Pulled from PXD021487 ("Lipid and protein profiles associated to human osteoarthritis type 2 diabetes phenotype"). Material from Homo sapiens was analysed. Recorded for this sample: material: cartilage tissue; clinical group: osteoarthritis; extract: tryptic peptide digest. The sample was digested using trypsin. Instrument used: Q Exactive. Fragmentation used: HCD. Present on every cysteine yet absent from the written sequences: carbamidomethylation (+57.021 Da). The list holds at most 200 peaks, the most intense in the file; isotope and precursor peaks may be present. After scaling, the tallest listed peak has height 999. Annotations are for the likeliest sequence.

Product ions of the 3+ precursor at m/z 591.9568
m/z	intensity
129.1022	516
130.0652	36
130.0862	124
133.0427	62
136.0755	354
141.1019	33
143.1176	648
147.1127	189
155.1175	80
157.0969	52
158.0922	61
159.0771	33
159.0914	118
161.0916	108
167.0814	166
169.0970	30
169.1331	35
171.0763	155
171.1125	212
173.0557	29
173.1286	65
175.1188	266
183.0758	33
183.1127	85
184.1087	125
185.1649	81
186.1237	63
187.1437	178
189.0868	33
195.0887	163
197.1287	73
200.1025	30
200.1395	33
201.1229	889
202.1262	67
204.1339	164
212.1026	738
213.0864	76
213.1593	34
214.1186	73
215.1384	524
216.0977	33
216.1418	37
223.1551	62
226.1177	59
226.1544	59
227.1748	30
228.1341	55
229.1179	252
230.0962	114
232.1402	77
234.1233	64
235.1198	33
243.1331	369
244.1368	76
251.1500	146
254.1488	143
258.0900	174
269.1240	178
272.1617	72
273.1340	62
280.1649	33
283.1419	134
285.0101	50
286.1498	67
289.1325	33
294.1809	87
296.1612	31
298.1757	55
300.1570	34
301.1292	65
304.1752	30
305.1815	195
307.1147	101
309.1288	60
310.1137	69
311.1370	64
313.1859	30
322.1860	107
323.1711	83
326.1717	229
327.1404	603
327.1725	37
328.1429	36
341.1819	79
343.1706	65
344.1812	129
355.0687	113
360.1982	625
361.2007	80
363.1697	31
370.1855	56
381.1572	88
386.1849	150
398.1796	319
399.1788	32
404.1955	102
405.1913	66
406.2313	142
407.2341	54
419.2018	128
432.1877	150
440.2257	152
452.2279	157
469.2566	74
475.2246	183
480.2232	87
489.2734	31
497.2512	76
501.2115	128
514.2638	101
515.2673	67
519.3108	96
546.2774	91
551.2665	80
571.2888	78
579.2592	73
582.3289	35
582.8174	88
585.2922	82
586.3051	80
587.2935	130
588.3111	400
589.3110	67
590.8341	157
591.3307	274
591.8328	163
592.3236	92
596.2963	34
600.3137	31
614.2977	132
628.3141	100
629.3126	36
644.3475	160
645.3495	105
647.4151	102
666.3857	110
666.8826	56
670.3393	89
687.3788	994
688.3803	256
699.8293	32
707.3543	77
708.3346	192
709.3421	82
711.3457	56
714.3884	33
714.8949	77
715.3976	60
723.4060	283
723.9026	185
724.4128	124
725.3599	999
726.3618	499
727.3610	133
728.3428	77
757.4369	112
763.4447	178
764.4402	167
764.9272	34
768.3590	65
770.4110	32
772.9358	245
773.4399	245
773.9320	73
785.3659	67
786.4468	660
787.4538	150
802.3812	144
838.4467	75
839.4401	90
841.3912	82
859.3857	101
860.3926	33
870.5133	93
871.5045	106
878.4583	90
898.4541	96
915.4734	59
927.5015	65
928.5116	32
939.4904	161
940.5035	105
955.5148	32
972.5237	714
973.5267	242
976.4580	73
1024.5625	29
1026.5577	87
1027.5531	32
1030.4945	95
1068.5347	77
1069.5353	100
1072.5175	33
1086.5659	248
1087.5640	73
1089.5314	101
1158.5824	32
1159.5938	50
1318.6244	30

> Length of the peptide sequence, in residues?
The peptide is 16 residues long.

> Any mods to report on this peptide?
No, none to report.

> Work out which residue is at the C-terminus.
Asparagine (N).

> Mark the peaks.
212.1026 is y(4)-NH3 2+ | 143.1176 is a(2) | 327.1404 is y(3) | 171.1125 is b(2) | 708.3346 is y(12) 2+ | 440.2257 is y(4) | 802.3812 is y(7) | 254.1488 is b(3)-H2O | 587.2935 is y(5) | 859.3857 is b(8) | 1030.4945 is y(9) | 841.3912 is b(8)-H2O | 341.1819 is b(4)-H2O | 571.2888 is y(10)-NH3 2+ | 272.1617 is b(3) | 310.1137 is y(3)-NH3 | 785.3659 is y(7)-NH3 | 133.0427 is imm C(cam) | 309.1288 is y(3)-H2O | 915.4734 is y(8) | 328.1429 is y(3) iso1 | 860.3926 is b(8) iso1 | 699.8293 is y(12)-NH3 2+ | 1158.5824 is y(10) | 1318.6244 is y(11) | 173.0557 is y(2)-NH3

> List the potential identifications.
GLTSPCKDINTFIHGN, very high, 99%

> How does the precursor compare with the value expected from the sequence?
The deviation from the calculated m/z of 591.9578 is -1.7 ppm.